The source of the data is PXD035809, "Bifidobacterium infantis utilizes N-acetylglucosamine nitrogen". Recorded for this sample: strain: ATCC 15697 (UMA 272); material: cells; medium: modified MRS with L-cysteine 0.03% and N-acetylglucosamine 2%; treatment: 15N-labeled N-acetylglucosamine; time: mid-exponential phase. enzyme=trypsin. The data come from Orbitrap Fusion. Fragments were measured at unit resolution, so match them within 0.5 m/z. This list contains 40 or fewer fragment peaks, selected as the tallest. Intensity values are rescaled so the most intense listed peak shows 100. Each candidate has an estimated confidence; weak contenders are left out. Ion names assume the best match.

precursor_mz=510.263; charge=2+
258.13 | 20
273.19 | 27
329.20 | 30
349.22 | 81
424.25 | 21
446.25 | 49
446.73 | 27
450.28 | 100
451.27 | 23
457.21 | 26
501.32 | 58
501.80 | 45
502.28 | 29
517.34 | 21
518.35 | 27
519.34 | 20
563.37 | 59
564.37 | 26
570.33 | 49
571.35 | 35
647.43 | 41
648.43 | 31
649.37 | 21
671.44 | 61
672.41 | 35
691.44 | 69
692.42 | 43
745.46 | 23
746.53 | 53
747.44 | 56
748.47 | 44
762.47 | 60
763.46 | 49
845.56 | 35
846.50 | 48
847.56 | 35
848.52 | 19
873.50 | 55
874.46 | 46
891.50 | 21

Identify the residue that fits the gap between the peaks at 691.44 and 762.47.
That is a gap of 71.03, so it matches alanine (A) (residue mass 71.04).

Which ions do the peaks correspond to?
y3 +AMK (349.22) | y4 +T (450.28) | y5 +I (563.37) | y6 +Q (691.44) | y7 +A (762.47) | y8 +E (891.50) | y8(2+) (446.25) | b3 +GAE (258.13) | b4 +A (329.20) | b5 +Q (457.21) | b6 +I (570.33) | b7 +T (671.44) | b9 +AM (873.50) | y5-18(2+) (273.19) | y7-17 (745.46) | precursor-18(2+) (501.32) | y4 isotope (451.27) | y5 isotope (564.37) | b7 isotope (672.41)

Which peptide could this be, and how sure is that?
GAEAQITAMK 99%

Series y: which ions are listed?
y3, y4, y5, y6, y7 and y8.

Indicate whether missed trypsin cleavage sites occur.
None.

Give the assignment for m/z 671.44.
Assignment for m/z 671.44: b7, i.e. the first 7 residues (GAEAQIT), charge 1+.

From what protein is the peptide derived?
Large ribosomal subunit protein bL9 (rplI, B7GTS5, Bifidobacterium longum), residues 45 to 54.